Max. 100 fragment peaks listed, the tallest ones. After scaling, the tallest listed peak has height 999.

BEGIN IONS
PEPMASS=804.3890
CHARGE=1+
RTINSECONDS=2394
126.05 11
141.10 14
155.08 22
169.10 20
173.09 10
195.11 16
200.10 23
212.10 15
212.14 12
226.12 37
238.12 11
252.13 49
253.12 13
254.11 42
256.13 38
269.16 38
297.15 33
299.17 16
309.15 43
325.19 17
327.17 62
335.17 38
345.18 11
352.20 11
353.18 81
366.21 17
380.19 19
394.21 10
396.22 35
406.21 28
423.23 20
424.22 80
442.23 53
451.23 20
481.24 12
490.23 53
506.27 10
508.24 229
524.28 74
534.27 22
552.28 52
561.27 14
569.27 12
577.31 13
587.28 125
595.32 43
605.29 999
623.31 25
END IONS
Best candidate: AGAPPGTAY (confidence 99%)
Mods: none | Elemental formula: C36H53N9O12 | Intensity explained: 84% | Cleavages seen: 6 of 8 | Protein match: 2-oxoglutarate dehydrogenase complex component E1 (OGDH, Q02218) | Residues the ladder does not order: A1-A3
Marked peaks:
mz,ion
141.10,internal AP-28
155.08,internal PG
169.10,internal AP
173.09,internal TA
195.11,internal PP
200.10,b(3)
226.12,internal GAP
238.12,internal PGT-18
252.13,internal PPG
253.12,y(2)
256.13,internal PGT
269.16,a(4)
297.15,b(4)
327.17,internal PGTA
353.18,internal PPGT
366.21,a(5)
394.21,b(5)
423.23,a(6)
424.22,internal PPGTA
451.23,b(6)
490.23,y(5)-18
508.24,y(5)
524.28,a(7)
534.27,b(7)-18
552.28,b(7)
587.28,y(6)-18
595.32,a(8)
605.29,y(6)
623.31,b(8)

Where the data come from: Experimental condition: organism: Homo sapiens infected with Mycobacterium bovis BCG; strain: THP-1; material: macrophage-like cells (PMA-differentiated); treatment: infection with BCG-GFP; extract: HLA class I-bound peptides (W6/32 immunoprecipitation); fraction: pooled odd HPLC fractions. Peptides analyzed as is, no protease digest. Instrument: Orbitrap Fusion Lumos.